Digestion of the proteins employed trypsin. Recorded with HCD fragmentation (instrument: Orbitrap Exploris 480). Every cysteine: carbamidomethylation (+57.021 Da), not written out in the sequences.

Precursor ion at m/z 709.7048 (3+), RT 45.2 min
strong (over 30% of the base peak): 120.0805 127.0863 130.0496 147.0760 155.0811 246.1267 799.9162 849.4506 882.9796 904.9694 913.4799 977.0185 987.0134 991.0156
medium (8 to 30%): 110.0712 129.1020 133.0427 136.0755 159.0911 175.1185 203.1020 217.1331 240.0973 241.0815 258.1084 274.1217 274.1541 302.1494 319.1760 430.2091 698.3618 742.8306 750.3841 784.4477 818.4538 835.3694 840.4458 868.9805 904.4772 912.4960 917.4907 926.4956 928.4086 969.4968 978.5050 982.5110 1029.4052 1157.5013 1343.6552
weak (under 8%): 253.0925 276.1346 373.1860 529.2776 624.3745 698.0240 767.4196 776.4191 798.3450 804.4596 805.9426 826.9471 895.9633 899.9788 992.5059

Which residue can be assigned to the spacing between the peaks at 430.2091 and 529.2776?
Observed 99.0685, residue mass 99.0684, matched to valine (V).

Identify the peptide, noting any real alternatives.
1. GPFQVVRPPLRQPYESEQ (99%)

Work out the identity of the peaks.
147.0760 y1+; 1343.6552 y11+; 750.3841 y12++; 799.9162 y13++; 849.4506 y14++; 913.4799 y15++; 987.0134 y16++; 155.0811 b2+; 302.1494 b3+; 430.2091 b4+; 529.2776 b5+; 784.4477 b7+; 624.3745 b11++; 818.4538 b14++; 882.9796 b15++; 926.4956 b16++; 991.0156 b17++; 130.0496 y1-NH3+; 258.1084 y2-H2O+; 840.4458 y14-H2O++; 904.4772 y15-H2O++; 904.9694 y15-NH3++; 978.5050 y16-NH3++; 767.4196 b7-NH3+; 917.4907 b16-H2O++; 982.5110 b17-NH3++; 127.0863 a2+; 274.1541 a3+; 276.1346 FQ internal; 373.1860 PFQ internal; 120.0805 imm(F); 136.0755 imm(Y)

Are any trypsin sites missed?
1: after R11.

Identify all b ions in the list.
b2, b3, b4, b5, b7, b11, b14, b15, b16 and b17.

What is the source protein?
Cruciferin CRU1 (CRU1, P33525, Brassica napus), residues 288 to 305 (other genes whose proteins hold it: 6).